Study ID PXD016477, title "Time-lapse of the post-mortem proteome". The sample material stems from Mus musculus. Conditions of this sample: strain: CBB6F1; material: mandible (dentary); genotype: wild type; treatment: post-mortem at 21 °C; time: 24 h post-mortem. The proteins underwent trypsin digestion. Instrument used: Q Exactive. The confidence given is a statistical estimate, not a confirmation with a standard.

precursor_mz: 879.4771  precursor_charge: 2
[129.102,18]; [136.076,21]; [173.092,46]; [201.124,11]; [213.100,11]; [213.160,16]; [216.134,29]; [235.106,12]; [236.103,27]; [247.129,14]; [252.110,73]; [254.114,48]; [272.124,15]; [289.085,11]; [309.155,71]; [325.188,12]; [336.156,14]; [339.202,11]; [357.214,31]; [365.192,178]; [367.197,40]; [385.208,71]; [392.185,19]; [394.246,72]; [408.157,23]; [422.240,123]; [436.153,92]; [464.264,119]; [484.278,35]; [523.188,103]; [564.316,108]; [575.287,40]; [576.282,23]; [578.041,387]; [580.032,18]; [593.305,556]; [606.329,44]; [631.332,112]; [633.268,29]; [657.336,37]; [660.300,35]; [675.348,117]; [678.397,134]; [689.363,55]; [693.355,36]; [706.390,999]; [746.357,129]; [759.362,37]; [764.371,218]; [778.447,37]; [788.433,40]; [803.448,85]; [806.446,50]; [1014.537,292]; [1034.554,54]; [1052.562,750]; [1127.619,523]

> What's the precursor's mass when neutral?
1756.940 Da, obtained as 2 × (m/z − 1.00728).

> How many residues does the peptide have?
Its length is 16 residues.

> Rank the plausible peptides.
NHLVEIPPNLPSSLVE
Posterior probability: 0.99

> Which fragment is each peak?
| m/z | ion |
|---|---|
| 201.12 | SL internal |
| 213.16 | LV internal |
| 247.13 | y2 |
| 252.11 | b2 |
| 254.11 | PSS-H2O internal |
| 272.12 | PSS internal |
| 309.16 | PPN internal |
| 325.19 | PNL internal |
| 365.19 | b3 |
| 385.21 | LPSS internal |
| 422.24 | IPPN internal |
| 464.26 | b4 |
| 484.28 | PSSLV internal |
| 564.32 | b10++ |
| 576.28 | b5-NH3 |
| 593.31 | b5 |
| 606.33 | PPNLPS internal |
| 631.33 | y6 |
| 678.40 | a6 |
| 689.36 | b6-NH3 |
| 706.39 | b6 |
| 803.45 | b7 |
| 1014.54 | b9 |
| 1034.55 | y10-H2O |
| 1052.56 | y10 |
| 1127.62 | b10 |